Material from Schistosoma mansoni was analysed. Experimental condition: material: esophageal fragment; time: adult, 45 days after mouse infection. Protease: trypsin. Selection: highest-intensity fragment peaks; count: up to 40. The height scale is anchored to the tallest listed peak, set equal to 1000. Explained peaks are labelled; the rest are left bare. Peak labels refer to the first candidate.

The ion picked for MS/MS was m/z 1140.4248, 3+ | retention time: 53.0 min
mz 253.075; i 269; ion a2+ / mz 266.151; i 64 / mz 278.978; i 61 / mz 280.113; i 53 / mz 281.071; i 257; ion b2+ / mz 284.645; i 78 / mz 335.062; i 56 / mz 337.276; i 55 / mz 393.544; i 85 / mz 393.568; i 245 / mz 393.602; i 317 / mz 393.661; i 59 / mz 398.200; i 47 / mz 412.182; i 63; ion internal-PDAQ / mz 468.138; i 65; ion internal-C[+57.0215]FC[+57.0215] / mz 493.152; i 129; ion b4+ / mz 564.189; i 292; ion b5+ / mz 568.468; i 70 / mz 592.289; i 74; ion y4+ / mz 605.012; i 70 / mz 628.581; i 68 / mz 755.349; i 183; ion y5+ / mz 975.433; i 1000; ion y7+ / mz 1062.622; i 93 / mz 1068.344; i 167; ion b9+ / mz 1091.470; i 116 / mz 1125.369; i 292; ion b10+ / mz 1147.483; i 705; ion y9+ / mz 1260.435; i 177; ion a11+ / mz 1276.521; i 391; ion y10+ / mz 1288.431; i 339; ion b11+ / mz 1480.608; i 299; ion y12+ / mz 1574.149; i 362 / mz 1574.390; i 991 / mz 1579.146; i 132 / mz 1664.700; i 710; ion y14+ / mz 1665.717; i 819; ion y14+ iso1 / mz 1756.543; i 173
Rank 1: C[+39.9949]HPDAQC[+57.0215]TDGYC[+57.0215]FC[+57.0215]PSGFEGDGYYEC[+57.0215]KR
Posterior probability: 0.40